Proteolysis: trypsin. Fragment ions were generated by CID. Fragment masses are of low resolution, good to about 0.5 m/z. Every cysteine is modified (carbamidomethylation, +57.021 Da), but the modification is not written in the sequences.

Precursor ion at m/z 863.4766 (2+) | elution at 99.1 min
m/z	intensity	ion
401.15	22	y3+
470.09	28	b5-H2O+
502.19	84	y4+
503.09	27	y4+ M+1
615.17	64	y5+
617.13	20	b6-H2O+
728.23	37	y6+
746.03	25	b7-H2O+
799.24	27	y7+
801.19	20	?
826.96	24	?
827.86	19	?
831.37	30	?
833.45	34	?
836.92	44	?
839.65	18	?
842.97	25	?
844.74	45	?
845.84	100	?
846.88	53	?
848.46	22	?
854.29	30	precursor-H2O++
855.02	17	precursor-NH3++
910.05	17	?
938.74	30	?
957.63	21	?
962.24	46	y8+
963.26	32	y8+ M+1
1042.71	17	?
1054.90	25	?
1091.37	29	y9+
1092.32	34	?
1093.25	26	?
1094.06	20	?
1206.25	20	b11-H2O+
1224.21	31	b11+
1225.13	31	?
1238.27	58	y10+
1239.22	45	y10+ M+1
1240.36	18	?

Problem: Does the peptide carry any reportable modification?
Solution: No, there is none to report.

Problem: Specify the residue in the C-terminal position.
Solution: Arginine, R.

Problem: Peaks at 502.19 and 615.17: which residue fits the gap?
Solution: The spacing comes out at 112.98. That corresponds to leucine or isoleucine (L/I), residue mass 113.08.

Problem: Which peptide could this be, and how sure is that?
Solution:
1. ETSGLFEYALLTILR	almost certain, 99%

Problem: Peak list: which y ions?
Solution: y3, y4, y5, y6, y7, y8, y9 and y10.

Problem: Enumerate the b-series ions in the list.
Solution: b11.